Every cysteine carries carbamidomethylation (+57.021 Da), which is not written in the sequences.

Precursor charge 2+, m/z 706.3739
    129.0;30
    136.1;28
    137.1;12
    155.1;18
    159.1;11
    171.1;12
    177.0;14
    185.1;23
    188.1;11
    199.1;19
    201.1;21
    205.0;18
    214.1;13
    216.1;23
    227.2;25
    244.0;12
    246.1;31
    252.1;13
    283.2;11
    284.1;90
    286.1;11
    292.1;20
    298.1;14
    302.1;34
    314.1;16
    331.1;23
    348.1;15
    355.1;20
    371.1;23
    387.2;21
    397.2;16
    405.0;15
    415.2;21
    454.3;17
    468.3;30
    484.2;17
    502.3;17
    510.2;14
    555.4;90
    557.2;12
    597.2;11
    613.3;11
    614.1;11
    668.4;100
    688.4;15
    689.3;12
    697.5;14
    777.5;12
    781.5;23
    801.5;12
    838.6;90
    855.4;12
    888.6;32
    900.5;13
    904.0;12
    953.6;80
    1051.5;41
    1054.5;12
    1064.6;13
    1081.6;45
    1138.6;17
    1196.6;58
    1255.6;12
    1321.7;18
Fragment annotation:
185.1: y1
298.1: y2
468.3: y4
555.4: y5
668.4: y6
781.5: y7
838.6: y8
953.6: y9
1081.6: y10
1196.6: y11
216.1: b2
331.1: b3
1064.6: y10-NH3
199.1: b2-NH3
314.1: b3-NH3
557.2: b5-NH3
614.1: b6-NH3
188.1: a2
697.5: precursor-H2O^2
Likeliest peptide: TNDQDGLISGILR(+10.01) (firm, 99%)
Modifications: a heavy SILAC label on R13
Molecular formula: C52[13C]6H100N14[15N]4O22
Mass error: -0.7 ppm
Bonds covered: 10 of 12
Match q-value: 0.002
Organism: Homo sapiens
Neutral mass: 1410.733 Da
Residues whose order the peaks leave open: T1-N2, G10-I11

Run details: This sample is of Homo sapiens origin. Conditions of this sample: strain: HEK293 Flp-In T-REx; material: whole cell lysate; medium: SILAC DMEM high glucose with 10% dialyzed FBS; time: 72 h after siRNA transfection; silac mix: TRABD siRNA versus non-targeting siRNA. The digesting enzyme was trypsin. Recorded with HCD fragmentation (instrument: Orbitrap Ascend). Fragments were measured at unit resolution, so match them within 0.5 m/z.